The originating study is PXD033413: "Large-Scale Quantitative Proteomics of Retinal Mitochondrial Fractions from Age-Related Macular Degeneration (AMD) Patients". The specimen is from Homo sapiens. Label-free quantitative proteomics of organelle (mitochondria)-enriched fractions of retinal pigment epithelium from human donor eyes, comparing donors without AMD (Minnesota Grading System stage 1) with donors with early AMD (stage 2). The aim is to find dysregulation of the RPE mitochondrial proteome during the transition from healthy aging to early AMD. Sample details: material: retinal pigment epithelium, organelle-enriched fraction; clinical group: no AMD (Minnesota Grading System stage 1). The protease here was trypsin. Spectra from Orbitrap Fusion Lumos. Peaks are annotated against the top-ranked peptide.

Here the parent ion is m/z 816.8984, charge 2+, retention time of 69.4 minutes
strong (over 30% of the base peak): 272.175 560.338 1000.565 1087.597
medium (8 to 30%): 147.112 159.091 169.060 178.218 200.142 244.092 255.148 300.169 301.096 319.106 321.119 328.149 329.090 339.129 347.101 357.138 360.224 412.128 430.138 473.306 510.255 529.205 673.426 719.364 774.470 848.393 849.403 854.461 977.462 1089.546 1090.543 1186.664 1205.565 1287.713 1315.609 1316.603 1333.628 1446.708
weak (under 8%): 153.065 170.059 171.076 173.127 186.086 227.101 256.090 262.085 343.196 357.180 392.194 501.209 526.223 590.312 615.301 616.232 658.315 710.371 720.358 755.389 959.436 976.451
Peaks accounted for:
y1 +K: 147.11
y7: 849.40
y8 +Q: 977.46
y9 +L: 1090.54
y10 +D: 1205.57
y11 +Q: 1333.63
b2 +LW: 300.17
y8-H2O: 959.44
y11-H2O: 1315.61
y11-NH3: 1316.60
y11-H2O^2: 658.32
b4-NH3: 526.22
a2: 272.18
Imm-W: 159.09
Call: LWQDLQALEMEEK [60%]; alternatively WLQDLQEENESLK at M+1 [40%]
Observed mass: 1631.782 Da
Likely also present: EGC(cam)TVSPETISLNVK/2 at m/z 817.41, with b3 347.10, y3 360.22, y4 473.31, y5 560.34, y6 673.43, y7 774.47, y9 1000.57, y10 1087.60, y11 1186.66, y12 1287.71